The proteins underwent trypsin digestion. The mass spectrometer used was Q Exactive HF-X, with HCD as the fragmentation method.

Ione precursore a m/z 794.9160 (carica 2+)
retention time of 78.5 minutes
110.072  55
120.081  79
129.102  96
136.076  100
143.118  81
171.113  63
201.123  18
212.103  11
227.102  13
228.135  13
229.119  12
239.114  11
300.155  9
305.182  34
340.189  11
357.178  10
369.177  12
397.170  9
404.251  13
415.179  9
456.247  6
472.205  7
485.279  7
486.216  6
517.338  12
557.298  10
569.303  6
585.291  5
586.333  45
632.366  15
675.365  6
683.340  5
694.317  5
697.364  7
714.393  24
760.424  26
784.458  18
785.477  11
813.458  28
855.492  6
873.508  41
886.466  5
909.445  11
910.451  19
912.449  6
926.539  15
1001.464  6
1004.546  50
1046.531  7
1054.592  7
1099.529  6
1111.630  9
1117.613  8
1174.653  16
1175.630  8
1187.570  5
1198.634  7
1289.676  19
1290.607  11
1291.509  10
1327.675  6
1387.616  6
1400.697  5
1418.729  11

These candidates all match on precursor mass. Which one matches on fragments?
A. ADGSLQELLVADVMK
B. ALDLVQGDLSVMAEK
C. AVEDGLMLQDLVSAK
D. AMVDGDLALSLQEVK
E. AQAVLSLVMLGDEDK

C; AVEDGLMLQDLVSAK.

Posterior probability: 0.99
Fragment annotation: {"y3": 305.18, "y4": 404.25, "y5": 517.34, "y6": 632.37, "y7": 760.42, "y8": 873.51, "y9": 1004.55, "y10": 1117.61, "y11": 1174.65, "y12": 1289.68, "y13": 1418.73, "b2": 171.11, "b3": 300.16, "b4": 415.18, "b5": 472.21, "b6": 585.29, "y1-H2O": 129.10, "y2-NH3": 201.12, "y8-H2O": 855.49, "y13-H2O": 1400.70, "b4-H2O": 397.17, "a2": 143.12, "a6": 557.30, "int(LQD)": 357.18, "int(QDLV)": 456.25}